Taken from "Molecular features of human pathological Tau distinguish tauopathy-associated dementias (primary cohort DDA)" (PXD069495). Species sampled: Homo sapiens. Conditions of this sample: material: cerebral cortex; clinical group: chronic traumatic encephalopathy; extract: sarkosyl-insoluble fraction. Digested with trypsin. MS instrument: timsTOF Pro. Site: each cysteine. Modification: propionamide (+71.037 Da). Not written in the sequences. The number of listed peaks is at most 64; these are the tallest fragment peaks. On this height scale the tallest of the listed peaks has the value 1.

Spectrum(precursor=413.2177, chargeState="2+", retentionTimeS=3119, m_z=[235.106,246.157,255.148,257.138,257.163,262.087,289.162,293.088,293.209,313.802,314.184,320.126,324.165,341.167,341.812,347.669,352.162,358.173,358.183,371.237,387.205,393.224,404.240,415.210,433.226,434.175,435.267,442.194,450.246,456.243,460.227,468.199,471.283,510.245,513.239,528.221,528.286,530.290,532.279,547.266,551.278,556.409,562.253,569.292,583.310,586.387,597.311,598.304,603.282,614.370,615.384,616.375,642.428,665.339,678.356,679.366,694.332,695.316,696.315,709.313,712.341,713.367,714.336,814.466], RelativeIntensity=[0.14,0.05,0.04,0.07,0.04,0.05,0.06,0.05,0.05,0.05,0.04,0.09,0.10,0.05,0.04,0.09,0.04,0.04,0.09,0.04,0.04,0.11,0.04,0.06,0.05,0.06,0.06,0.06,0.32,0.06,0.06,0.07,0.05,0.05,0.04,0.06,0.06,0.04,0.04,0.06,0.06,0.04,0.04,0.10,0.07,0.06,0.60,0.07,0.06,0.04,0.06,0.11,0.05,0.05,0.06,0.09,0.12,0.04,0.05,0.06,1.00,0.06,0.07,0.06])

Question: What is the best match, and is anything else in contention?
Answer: IDFGFAR (high)

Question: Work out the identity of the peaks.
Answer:
y2: 246.157
internal-DFG: 320.126
y6-H2O++: 347.669
b3-H2O: 358.173
y3: 393.224
y4: 450.246
y5: 597.311
y6-H2O: 694.332
y6-NH3: 695.316
y6: 712.341